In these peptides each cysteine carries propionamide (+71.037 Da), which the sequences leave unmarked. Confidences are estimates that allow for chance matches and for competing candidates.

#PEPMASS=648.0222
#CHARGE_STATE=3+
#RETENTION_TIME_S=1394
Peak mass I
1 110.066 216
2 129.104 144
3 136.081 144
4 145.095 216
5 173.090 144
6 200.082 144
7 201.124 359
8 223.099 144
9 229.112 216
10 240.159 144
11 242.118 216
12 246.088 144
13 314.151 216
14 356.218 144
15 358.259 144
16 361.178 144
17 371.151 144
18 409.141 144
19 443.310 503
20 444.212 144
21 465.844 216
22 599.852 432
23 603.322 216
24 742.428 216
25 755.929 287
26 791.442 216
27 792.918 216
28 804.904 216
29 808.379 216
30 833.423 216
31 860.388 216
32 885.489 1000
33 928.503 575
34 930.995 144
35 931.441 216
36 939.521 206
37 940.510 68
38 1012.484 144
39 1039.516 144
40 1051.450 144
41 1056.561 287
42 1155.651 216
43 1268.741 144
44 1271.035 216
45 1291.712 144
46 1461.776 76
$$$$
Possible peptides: {"ATSTAELLVQGEEAVPAKK": "strong, 90%"}
Mods: none
Chemical formula: C84H144N22O30
Share of listed intensity explained: 37%
Protein: Titin (A0A8P4FY84)
Species: Dicentrarchus labrax
Observed mass: 1941.045 Da
Fragment ions:
mz,ion
885.489,y17++
928.503,y9
755.929,y14++
1056.561,y10
145.095,a2
242.118,b3-H2O
791.442,y15++
1155.651,y11
129.104,y1-H2O
173.090,b2
356.218,int ELL
361.178,b4
1268.741,y12

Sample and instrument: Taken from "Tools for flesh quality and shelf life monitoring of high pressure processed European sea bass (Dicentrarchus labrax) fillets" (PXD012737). Taxonomy: Dicentrarchus labrax. Enzyme: trypsin. Mass spectrometer used: TripleTOF 5600.